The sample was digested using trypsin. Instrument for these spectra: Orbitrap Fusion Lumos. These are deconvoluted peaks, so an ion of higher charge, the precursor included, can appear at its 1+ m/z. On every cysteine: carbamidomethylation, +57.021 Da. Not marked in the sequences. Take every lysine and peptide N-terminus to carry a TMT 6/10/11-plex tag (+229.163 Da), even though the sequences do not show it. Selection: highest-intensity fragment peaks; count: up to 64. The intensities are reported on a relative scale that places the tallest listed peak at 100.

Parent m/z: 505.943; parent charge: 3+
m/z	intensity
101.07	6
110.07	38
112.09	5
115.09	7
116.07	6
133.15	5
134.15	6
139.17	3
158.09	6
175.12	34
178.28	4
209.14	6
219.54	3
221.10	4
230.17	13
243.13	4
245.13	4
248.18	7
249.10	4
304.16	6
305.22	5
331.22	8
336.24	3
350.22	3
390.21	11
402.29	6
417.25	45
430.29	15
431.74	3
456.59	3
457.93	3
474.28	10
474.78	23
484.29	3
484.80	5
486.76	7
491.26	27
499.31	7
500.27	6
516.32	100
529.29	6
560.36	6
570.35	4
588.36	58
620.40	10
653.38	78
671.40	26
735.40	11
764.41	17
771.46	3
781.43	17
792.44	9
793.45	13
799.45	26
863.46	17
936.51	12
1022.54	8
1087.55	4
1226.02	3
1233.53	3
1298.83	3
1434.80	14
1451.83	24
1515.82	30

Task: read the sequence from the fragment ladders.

Precursor: m/z 505.943; charge: 3+; neutral mass: 1514.807 Da.

y ions, from the C-terminus, starting at water plus a proton (19.018):
y1 175.12: +156.10 = R
y2 304.16: +129.04 = tentatively E
y3 417.25: +113.09 = L/I
y4 516.32: +99.07 = V
y5 653.38: +137.06 = H
y6 781.43: +128.05 = Q
From the final y ion to the whole peptide (MH+): 734.38 = residues not identified by this step

Starting from a proton (1.007), the b series reads from the N-terminus:
b1 331.22: +330.21 = T with the terminal +229.16
b2 430.29: +99.07 = V
b4 588.36: +158.07 = possibly A + S, or G + T
b5 735.40: +147.04 = M(+15.99)
b6 863.46: +128.06 = Q

Result: TV<158.07>M(ox)QHVL<129.04>R, incomplete where a mass is shown. Mass does not tell L from I, so L stands for either.

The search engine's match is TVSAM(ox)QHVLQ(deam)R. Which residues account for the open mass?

158.07: SA, 158.069 by calculation
129.04: Q(deam), 129.043 by calculation
Peptide mass: 1514.808 Da (calculated).

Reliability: 0.99
Matched peaks:
ion	m/z
imm Q	101.07
imm H	110.07
imm R-NH3	112.09
y_1-NH3	158.09
y_1	175.12
whole tag	230.17
int(LQ(deam))	243.13
y_2	304.16
b_1	331.22
int(HVL)	350.22
a_2	402.29
y_3	417.25
b_2	430.29
b_3-H2O	499.31
p-NH3+++	500.27
y_4	516.32
a_4	560.36
b_4-H2O	570.35
b_4	588.36
y_5	653.38
b_5-CH4SO	671.40
b_5	735.40
y_6-NH3	764.41
y_6	781.43
b_6-CH4SO	799.45
b_6	863.46
b_7-CH4SO	936.51
y_9-CH4SO	1022.54
p	1515.82